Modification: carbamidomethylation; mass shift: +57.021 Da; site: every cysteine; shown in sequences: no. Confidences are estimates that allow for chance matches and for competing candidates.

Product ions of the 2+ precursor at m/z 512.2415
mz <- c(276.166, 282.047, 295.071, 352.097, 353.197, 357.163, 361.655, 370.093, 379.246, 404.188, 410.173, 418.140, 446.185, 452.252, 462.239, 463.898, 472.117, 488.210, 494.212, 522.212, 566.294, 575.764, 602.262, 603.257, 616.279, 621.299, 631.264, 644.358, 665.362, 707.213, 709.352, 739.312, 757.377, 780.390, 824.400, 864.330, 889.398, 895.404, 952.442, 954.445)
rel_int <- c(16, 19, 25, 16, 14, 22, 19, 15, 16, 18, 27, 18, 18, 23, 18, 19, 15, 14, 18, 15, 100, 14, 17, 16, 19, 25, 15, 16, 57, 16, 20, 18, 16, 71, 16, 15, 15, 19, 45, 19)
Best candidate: AGDDVNTGFK, 99%
PTMs: none | Formula: C43H66N12O17 | Calculated mass: 1022.4669 Da | Matched intensity: 32% | Bond coverage: 5 of 9 | Protein match: TonB-dependent receptor (CCNA_01585, A0A0H3C7T0) | Location: 625-634 | Neutral mass: 1022.468 Da | Order taken from the database: G2-D3, T7-K10
Identified fragments: 452.252 -> y4 | 566.294 -> y5 | 665.362 -> y6 | 780.390 -> y7 | 952.442 -> y9

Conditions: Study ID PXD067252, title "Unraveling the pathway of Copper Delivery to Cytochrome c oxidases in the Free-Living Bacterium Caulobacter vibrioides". Sample species: Caulobacter vibrioides NA1000. Recorded for this sample: strain: NA1000; material: whole cells. Protein digestion was performed with trypsin. Instrument of acquisition: timsTOF Pro.